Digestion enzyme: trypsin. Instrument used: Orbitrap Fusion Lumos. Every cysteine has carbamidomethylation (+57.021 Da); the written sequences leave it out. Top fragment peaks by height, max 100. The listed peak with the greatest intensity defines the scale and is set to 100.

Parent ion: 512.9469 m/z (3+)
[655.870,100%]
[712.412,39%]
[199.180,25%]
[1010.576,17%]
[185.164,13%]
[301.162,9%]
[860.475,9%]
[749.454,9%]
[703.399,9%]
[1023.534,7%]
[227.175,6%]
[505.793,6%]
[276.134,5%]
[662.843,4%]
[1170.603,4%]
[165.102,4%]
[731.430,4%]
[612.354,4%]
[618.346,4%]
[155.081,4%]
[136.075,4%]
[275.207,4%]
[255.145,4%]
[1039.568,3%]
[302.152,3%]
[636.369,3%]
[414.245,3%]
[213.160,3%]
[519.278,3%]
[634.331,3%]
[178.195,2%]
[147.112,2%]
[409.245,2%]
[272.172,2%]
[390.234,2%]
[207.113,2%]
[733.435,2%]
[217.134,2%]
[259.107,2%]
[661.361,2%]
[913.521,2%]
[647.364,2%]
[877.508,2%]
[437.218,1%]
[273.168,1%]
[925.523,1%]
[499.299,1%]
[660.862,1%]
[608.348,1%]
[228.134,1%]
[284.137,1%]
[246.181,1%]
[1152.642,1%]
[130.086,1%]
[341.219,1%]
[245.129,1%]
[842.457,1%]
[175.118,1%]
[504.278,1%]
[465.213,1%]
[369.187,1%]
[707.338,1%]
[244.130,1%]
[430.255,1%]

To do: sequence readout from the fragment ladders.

Given a precursor m/z of 512.9469 and a charge of 3+, the neutral mass equals 1535.819 Da.

y ions: C-terminus first, starting mass water plus a proton (19.018):
y1 147.112: +128.094 = K
y2 275.207: +128.095 = K
y3 390.234: +115.027 = D
y4 519.278: +129.044 = E
y5 618.346: +99.068 = V
y6 731.430: +113.084 = L/I
y7 860.475: +129.045 = E
y8 1023.534: +163.059 = Y
y9 1170.603: +147.069 = F
Last y ion to MH+: 366.22 = a gap (residues unknown)

Together the steps give {366.22}FYELVEDKK, with each open stretch written as its mass. Each L may be isoleucine.

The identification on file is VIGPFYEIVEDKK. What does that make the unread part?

366.22 Da is VIGP, whose residues add up to 366.227.
The peptide's calculated mass is 1535.824 Da.

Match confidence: confident
Fragment ions:
* 185.164 = a2+
* 301.162 = y5-NH3++
* 860.475 = y7+
* 1023.534 = y8+
* 662.843 = y11++
* 1170.603 = y9+
* 731.430 = y6+
* 618.346 = y5+
* 136.075 = imm. Y
* 275.207 = y2+
* 302.152 = internal-GPF
* 213.160 = b2+
* 519.278 = y4+
* 634.331 = y10++
* 147.112 = y1+
* 390.234 = y3+
* 130.086 = y1-NH3+
* 842.457 = y7-H2O+
* 465.213 = internal-GPFY
Looks chimeric with: FQINIYVK, 2+, precursor 512.79. Ions: y2+ 246.181, b2+ 276.134, y3+ 409.245, y5+ 636.369, y6+ 749.454, y7+ 877.508